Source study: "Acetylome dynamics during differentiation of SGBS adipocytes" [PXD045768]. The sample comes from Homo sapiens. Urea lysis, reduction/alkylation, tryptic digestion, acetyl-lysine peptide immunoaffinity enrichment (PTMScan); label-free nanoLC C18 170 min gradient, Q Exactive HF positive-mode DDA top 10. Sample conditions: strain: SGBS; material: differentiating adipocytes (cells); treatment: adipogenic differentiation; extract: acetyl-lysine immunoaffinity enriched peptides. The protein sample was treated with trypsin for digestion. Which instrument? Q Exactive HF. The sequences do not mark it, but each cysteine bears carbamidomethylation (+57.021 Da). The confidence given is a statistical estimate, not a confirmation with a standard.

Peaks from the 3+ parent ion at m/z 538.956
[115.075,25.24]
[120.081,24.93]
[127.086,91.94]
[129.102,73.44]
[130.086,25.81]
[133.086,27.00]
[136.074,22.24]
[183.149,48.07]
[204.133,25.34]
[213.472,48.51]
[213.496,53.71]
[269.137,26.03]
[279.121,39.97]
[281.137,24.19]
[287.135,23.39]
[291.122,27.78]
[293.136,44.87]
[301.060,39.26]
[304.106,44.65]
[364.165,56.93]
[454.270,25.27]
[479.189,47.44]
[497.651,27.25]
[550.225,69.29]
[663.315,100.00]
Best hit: DKPLK[Acetyl]DVIIADCGK selected as M+1
Estimated probability: 65%
Other candidates: DK[Acetyl]PLKDVIIADCGK selected as M+1 (prob. 20%)
Too few site-determining ions to place the modification firmly.
Observed mass: 1613.846 Da (M+1 peak)
Fragment ions for the leading candidate:
| m/z | ion |
|---|---|
| 129.102 | y1-H2O |
| 130.086 | y1-NH3 |
| 204.133 | y2 |
| 364.165 | y3 |
| 454.270 | b4 |
| 479.189 | y4 |
| 550.225 | y5 |
| 663.315 | y6 |